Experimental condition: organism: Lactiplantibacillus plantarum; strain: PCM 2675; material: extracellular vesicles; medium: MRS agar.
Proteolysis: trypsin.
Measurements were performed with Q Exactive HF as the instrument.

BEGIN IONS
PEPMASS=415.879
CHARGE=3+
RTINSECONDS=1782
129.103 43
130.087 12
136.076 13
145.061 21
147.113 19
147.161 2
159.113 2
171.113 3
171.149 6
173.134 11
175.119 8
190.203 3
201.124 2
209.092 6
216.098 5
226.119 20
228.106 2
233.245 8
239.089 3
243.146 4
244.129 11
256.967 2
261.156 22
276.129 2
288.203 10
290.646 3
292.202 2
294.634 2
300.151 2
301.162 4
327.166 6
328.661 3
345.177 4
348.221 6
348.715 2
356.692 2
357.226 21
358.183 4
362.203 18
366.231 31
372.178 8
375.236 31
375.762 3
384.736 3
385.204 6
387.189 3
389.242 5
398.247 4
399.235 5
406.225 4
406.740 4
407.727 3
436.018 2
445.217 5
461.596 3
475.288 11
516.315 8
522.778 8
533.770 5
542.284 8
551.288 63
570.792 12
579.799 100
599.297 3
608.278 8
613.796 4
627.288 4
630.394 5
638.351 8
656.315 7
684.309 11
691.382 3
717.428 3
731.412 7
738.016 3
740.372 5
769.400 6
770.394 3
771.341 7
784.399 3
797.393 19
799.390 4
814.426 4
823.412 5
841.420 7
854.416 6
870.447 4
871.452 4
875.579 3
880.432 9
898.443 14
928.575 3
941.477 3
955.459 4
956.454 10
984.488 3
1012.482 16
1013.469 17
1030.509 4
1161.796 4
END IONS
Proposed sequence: SGGSRYYLTNK
Chance of being right: 0.99
PTMs: none
Formula: C54H84N16O18
Explained intensity: 45%
Cleavages seen: 9 of 10
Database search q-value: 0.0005
Order not fixed by the main ion series: S4-R5
Identified fragments:
y1-H2O 129.103
y1-NH3 130.087
Y immonium 136.076
b2 145.061
y1 147.113
y2-H2O 243.146
y2-NH3 244.129
y2 261.156
int(GSR) 301.162
y3-NH3 345.177
int(GGSR) 358.183
y3 362.203
b5 445.217
y4 475.288
y8^2 522.778
y9-H2O^2 542.284
y9^2 551.288
y10-H2O^2 570.792
y10^2 579.799
b6 608.278
y5 638.351
b7 771.341